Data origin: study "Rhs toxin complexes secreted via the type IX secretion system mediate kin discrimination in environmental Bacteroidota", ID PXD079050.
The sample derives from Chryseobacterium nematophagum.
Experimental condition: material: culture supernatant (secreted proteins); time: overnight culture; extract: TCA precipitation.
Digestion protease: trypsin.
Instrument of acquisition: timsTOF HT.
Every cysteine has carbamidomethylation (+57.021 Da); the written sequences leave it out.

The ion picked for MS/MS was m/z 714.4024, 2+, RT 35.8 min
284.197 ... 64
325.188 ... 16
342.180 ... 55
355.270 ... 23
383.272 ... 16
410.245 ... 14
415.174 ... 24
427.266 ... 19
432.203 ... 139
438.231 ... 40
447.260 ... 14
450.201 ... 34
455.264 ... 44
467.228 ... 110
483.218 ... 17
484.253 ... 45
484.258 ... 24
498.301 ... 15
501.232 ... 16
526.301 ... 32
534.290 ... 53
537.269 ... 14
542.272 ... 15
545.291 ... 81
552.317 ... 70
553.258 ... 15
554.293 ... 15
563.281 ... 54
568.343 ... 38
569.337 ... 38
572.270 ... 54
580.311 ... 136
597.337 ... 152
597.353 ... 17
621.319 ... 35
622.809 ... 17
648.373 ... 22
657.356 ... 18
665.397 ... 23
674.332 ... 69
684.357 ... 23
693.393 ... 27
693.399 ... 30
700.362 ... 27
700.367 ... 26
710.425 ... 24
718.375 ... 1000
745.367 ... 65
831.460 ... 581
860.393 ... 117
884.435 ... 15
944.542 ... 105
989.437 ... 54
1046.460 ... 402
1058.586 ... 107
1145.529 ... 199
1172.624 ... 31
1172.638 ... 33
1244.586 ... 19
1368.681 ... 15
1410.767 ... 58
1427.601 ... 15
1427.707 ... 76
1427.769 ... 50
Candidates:
1. AALNNIIPSSTGAAK, 0.99
Chemical formula: C61H106N18O21
Calculated mass: 1426.7780 Da
Matched intensity: 53%
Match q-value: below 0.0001
From protein: Glyceraldehyde-3-phosphate dehydrogenase (gap, A0A3M7L5I1)
Protein's organism: Chryseobacterium nematophagum
Residues whose order the peaks leave open: A1-L3, T11-K15
Annotation: internal LNN = 342.18, y5 = 447.26, internal LNNI = 455.26, b5-NH3 = 467.23, b5 = 484.25, internal PSSTGA = 501.23, y6 = 534.29, b6-NH3 = 580.31, b6 = 597.34, y7 = 621.32, b7-NH3 = 693.39, y8-H2O = 700.36, b7 = 710.43, y8 = 718.38, y9 = 831.46, y10 = 944.54, y11 = 1058.59, y12 = 1172.62